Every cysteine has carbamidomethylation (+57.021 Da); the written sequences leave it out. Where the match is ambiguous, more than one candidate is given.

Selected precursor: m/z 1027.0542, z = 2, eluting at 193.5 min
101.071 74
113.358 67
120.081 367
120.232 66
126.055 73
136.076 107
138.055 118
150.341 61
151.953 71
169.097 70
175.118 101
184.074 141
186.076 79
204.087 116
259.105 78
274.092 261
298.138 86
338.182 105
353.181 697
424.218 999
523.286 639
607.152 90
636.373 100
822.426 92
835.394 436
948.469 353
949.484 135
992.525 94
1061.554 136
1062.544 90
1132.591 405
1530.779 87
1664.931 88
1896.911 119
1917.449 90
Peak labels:
424.218  b4
353.181  b3
523.286  b5
835.394  y7
1132.591  y10
948.469  y8
1061.554  y9
136.076  immonium Y
338.182  y2
175.118  y1
636.373  b6
992.525  b10
822.426  b8
298.138  int PEA
101.071  immonium Q
Proposed peptides:
  (pyro)-QLQAVLDAVAIIPEAAEYR	0.99
Modified residues: cyclisation to pyroglutamate on the N-terminus
Molecular formula: C93H149N23O29
Error: +2.3 ppm
Explained intensity: 66%
Bond coverage: 11 of 18
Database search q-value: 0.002
Protein match: Uncharacterized protein (D9Q98_009013, A0A9D4YTR0)
Organism: Chlorella vulgaris
Precursor neutral mass: 2052.094 Da
Stretches of unproven order: Q1-Q3, D7-A8, P13-E17

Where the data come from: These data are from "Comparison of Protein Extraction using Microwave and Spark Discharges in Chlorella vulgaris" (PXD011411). The sample originates from Chlorella vulgaris. Recorded for this sample: material: whole cells; treatment: spark discharge; extract: pellet; time: directly processed. The protease used was trypsin. Acquired on Q Exactive with HCD.